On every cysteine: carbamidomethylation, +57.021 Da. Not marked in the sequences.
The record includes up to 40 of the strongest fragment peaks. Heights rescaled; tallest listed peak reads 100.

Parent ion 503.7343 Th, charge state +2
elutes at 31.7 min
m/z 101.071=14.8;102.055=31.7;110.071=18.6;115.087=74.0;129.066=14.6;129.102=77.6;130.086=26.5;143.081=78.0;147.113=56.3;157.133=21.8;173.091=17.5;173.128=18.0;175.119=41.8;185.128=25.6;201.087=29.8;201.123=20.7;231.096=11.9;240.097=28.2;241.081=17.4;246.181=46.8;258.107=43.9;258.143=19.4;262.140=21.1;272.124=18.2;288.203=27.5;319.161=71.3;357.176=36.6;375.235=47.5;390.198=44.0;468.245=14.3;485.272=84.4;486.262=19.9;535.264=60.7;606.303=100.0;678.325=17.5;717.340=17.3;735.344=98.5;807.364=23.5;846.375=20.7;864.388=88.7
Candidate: AAEEACSLR
Match probability: 99%
Modified residues: only the fixed ones
Precursor mass error: -0.9 ppm
Matched intensity: 51%
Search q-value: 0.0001
Protein: C-type lectin domain family 14 member A (Clec14a, Q8VCP9)
Observed mass: 1005.454 Da
Residues whose order the peaks leave open: none
Peak annotations:
  102.055 immonium E
  115.087 a2
  143.081 b2
  173.091 internal-AE-28
  173.128 internal-SL-28
  175.119 y1
  201.087 internal-AE
  201.123 internal-SL
  272.124 b3
  288.203 y2
  375.235 y3
  535.264 y4
  606.303 y5
  717.340 y6-18
  735.344 y6
  846.375 y7-18
  864.388 y7

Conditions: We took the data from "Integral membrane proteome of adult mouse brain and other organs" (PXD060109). Organism of origin: Mus musculus. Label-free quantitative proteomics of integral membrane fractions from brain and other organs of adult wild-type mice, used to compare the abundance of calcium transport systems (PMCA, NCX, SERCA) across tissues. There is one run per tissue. The sample: genotype: wild type; material: lung; extract: integral membrane fraction (carbonate-extracted); time: adult. The proteins were cleaved with trypsin.